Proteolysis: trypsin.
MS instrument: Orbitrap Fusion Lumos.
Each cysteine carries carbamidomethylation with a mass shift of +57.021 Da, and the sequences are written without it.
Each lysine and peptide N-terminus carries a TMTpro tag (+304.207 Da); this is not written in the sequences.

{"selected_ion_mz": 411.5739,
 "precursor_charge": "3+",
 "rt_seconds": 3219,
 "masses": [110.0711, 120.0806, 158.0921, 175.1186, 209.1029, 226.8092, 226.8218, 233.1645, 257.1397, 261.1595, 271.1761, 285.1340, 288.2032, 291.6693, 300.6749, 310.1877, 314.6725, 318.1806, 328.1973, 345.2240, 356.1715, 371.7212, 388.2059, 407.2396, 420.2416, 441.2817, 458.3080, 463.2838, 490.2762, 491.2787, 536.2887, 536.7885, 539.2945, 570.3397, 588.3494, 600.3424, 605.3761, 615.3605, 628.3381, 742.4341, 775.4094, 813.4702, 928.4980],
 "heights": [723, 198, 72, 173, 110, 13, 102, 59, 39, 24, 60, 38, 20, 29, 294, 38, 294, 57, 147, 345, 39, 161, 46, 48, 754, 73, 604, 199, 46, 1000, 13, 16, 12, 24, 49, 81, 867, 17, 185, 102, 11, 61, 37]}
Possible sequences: {"DAHFIGLR": "high, 99%"}
Theoretical neutral mass: 1231.6998 Da | Share of listed intensity explained: 91% | Cleavages seen: 7 of 7 | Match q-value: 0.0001 | Observed mass: 1231.700 Da | Stretches of unproven order: none
Peak assignments: 491.2787: b_2, 605.3761: y_5, 420.2416: b_1, 110.0711: Imm-H, 458.3080: y_4, 345.2240: y_3, 314.6725: b_3++, 463.2838: a_2, 120.0806: Imm-F, 628.3381: b_3, 175.1186: y_1, 371.7212: y_6++, 328.1973: y_3-NH3, 209.1029: int. AH, 742.4341: y_6, 600.3424: a_3, 441.2817: y_4-NH3, 158.0921: y_1-NH3, 813.4702: y_7, 271.1761: y_2-NH3, 233.1645: int. FI-CO, 318.1806: int. FIG, 588.3494: y_5-NH3, 407.2396: y_7++, 388.2059: b_4++, 356.1715: int. AHF, 257.1397: int. HF-CO, 285.1340: int. HF, 261.1595: int. FI, 288.2032: y_2, 775.4094: b_4